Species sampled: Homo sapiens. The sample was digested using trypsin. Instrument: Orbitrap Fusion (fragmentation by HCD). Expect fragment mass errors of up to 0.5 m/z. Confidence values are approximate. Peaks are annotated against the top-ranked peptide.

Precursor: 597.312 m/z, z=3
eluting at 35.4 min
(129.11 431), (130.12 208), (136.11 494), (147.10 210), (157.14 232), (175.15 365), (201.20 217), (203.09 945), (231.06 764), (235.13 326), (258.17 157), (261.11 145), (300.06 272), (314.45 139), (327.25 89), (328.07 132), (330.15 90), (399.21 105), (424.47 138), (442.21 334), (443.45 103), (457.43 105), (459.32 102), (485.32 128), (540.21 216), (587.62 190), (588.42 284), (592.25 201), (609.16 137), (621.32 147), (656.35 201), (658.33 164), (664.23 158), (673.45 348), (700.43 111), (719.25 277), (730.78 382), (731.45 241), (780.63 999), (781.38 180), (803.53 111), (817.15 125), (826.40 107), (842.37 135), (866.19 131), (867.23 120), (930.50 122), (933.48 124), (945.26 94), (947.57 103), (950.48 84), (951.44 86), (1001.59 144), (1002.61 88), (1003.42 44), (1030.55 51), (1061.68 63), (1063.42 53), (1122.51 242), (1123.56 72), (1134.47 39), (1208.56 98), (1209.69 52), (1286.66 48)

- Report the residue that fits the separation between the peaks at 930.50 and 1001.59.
  Subtraction gives 71.09, which matches the residue mass of alanine (A) (71.04).

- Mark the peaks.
  129.11 (y1-H2O); 147.10 (y1); 203.09 (a2); 231.06 (b2); 258.17 (y2-NH3); 330.15 (b3); 442.21 (y4-NH3); 459.32 (y4); 609.16 (y11^2); 673.45 (y12^2); 730.78 (y13^2); 780.63 (y14^2); 842.37 (b8-H2O); 930.50 (y8); 1001.59 (y9); 1002.61 (y9 M+1)

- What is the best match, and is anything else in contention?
  * TEVDESQATKEILAQK [98%]